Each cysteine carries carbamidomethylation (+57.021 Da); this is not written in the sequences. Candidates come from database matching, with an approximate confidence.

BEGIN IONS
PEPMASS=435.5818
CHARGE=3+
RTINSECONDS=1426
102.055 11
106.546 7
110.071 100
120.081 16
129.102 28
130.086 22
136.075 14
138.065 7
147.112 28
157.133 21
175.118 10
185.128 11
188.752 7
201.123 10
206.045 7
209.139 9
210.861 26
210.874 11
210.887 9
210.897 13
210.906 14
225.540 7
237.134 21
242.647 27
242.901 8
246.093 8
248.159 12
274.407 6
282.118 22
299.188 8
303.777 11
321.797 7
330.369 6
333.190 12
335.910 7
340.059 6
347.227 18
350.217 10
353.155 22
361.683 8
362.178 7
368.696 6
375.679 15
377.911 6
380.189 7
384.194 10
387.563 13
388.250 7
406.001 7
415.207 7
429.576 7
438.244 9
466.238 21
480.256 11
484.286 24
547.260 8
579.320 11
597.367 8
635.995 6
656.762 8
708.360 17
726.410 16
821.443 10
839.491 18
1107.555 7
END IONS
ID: SGHAILEIHVTK
Confidence in the match: 99%
Competing matches: none
Mods: none | Chemical formula: C58H97N17O17 | Bond coverage: 10 of 11 | Precursor neutral mass: 1303.724 Da | Specificity: one end was not made by the enzyme | Residues the ladder does not order: S1-G2
Annotated peaks: imm E (102.055), imm H (110.071), y1-H2O (129.102), y1-NH3 (130.086), y1 (147.112), int. AI-CO (157.133), int. AI (185.128), int. VT (201.123), int. HV-CO (209.139), int. HV (237.134), y4++ (242.647), y2 (248.159), b3 (282.118), y5++ (299.188), y3 (347.227), int. IHV (350.217), b4 (353.155), int. EIH-H2O (362.178), int. EIH (380.189), y10+++ (387.563), precursor-H2O+++ (429.576), a5 (438.244), b5 (466.238), y4 (484.286), b6 (579.320), y5 (597.367), b7 (708.360), y6 (726.410), b8 (821.443), y7 (839.491)

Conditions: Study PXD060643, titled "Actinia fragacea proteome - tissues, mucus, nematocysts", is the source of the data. The biological material was derived from Actinia fragacea. Proteolytic enzyme: trypsin. Fragment spectra were generated by HCD and measured on Q Exactive HF.